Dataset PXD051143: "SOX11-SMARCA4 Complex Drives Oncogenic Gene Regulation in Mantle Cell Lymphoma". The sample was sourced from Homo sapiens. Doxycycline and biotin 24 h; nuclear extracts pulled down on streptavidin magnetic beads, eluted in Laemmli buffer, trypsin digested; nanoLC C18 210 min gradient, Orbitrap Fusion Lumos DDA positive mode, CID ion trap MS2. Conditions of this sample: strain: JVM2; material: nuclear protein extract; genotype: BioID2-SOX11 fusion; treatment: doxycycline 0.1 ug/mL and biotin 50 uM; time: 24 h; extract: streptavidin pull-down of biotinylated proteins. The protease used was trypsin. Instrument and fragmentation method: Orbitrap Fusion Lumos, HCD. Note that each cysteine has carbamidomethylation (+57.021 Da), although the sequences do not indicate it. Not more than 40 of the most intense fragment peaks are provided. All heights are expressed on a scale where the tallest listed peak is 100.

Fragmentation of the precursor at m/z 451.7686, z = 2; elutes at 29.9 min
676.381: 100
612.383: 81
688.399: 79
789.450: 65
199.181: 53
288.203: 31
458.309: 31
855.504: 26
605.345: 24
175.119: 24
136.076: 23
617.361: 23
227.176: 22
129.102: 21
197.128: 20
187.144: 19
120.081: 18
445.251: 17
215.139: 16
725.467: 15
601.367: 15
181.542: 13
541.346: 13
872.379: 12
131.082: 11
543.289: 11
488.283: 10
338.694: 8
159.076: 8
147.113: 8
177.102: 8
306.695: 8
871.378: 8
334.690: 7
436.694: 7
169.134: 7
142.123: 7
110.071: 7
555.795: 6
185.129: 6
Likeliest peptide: ITASLEIR
Reliability: firm, 99%
Could also be: none
Mods: none | Calculated monoisotopic mass: 901.5233 Da | Precursor error: -0.7 ppm | Intensity explained: 31% | Bonds covered: 5 of 7 | Measured neutral mass: 901.523 Da
Annotated peaks: y1 175.12, a2 187.14, b2-H2O 197.13, b2 215.14, y2 288.20, y5 617.36, y6 688.40, y7 789.45